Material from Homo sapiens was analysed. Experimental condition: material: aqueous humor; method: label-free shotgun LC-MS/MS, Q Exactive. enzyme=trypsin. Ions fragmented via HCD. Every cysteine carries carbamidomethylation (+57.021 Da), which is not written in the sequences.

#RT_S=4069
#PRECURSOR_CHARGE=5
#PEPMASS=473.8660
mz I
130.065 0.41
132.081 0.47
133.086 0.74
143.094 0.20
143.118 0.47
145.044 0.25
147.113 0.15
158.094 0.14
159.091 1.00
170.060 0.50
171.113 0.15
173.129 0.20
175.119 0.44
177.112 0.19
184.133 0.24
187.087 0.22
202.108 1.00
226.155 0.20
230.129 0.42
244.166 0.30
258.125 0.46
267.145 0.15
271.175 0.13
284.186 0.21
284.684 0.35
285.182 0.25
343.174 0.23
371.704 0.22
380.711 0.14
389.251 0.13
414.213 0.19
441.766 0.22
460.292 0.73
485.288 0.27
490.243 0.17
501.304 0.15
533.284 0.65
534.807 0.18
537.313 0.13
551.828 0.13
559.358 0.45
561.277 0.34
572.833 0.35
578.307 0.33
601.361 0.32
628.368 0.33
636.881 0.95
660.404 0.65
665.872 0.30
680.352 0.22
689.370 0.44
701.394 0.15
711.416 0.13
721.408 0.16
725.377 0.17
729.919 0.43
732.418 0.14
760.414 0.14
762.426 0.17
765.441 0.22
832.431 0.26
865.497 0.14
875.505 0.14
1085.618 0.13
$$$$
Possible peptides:
1. FGERAFKAWAVARLSQRFPK (99%)
Modified residues: none
Formula: C111H169N33O25
Calculated monoisotopic mass: 2364.2967 Da
Protein: Albumin (ALB, P02768)
Protein positions: 230-249
Taxon: Homo sapiens
Order not fixed by the main ion series: F1-R4, F6-K7, A12-R13, S15-F18
Labelled peaks:
Imm-W: 159.091
y11(2+): 636.881
a5: 533.284
y12(2+): 729.919
b5: 561.277
y11-17(2+): 628.368
y10(2+): 601.361
y2: 244.166
int(GER): 343.174
b2-18: 187.087
y13(2+): 765.441
y2-18: 226.155
int(GERA): 414.213
y6: 762.426
b4: 490.243
y12-17(2+): 721.408
y1: 147.113
y7: 875.505
y9(2+): 551.828
y9-17: 1085.618